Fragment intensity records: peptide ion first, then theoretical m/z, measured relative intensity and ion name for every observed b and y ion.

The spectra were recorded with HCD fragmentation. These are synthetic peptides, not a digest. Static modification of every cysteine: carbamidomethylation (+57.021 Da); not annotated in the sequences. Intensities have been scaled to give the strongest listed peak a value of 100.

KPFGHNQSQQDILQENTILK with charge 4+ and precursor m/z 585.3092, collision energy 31
BEGIN PEAKS
147.11;39 "y1"
187.14;5 "y3++"
226.15;7 "b2"
260.20;18 "y2"
373.28;3 "y3"
423.20;3 "b11+++"
423.24;5 "y7++"
430.24;1 "b4"
448.72;14 "b8++"
474.33;2 "y4"
479.78;3 "y8++"
512.75;34 "b9++"
541.27;8 "b14+++"
567.30;20 "b5"
576.78;36 "b10++"
584.29;3 "b15+++"
588.37;8 "y5"
634.29;100 "b11++"
681.35;2 "b6"
690.84;28 "b12++"
717.41;22 "y6"
737.38;2 "y19+++"
747.38;10 "b13++"
811.41;10 "b14++"
829.44;8 "y14++"
845.47;36 "y7"
875.93;1 "b15++"
896.44;1 "b8"
932.95;2 "b16++"
958.56;17 "y8"
983.47;1 "b17++"
1024.50;5 "b9"
1096.56;2 "b19++"
1267.58;2 "b11"
END PEAKS

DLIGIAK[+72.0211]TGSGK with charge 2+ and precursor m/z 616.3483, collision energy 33
BEGIN PEAKS
147.11;3 "y1"
204.13;4 "y2"
229.12;49 "b2"
291.17;6 "y3"
342.20;9 "b3"
348.19;13 "y4"
360.70;1 "y7++"
399.22;18 "b4"
417.24;4 "y8++"
445.75;1 "y9++"
449.24;31 "y5"
471.27;1 "b9++"
502.29;4 "y10++"
512.31;2 "b5"
583.34;1 "b6"
649.35;22 "y6"
720.39;62 "y7"
833.47;16 "y8"
890.49;100 "y9"
1003.58;17 "y10"
END PEAKS

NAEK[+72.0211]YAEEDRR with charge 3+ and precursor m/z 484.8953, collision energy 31
BEGIN PEAKS
166.11;19 "y2++"
175.12;33 "y1"
186.09;32 "b2"
223.63;7 "y3++"
288.15;8 "y4++"
315.13;8 "b3"
331.22;42 "y2"
352.67;7 "y5++"
388.19;42 "y6++"
446.25;4 "y3"
469.72;75 "y7++"
504.22;1 "b8++"
569.78;91 "y8++"
575.29;5 "y4"
634.30;100 "y9++"
669.82;42 "y10++"
704.33;2 "y5"
749.35;1 "b6"
775.37;2 "y6"
878.39;2 "b7"
938.43;1 "y7"
1122.46;1 "b9"
END PEAKS